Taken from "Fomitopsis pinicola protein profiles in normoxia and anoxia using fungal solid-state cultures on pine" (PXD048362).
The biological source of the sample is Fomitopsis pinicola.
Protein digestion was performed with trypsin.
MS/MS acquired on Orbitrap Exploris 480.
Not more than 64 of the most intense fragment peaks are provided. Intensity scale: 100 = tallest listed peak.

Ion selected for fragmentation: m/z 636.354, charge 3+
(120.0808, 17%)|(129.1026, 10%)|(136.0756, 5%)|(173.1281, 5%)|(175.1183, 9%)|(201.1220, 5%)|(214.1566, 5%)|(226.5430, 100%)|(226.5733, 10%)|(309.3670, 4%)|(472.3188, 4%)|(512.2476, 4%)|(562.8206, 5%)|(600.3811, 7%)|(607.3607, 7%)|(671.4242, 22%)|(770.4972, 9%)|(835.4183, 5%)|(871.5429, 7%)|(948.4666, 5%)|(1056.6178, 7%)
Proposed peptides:
1. LNNNGLGPAGGATVAQALLR	0.90
Formula: C81H139N27O26
Calculated mass: 1906.0385 Da
Backbone bonds with an ion: 7 of 19
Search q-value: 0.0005
Protein match: RNI-like protein (FOMPIDRAFT_1031938, S8E263)
Protein positions: 126-145
Observed mass: 1906.040 Da
Labelled peaks: y1 at 175.12; y4 at 472.32; y5 at 600.38; y6 at 671.42; y7 at 770.50; y8 at 871.54; b11-17 at 948.47; y11 at 1056.62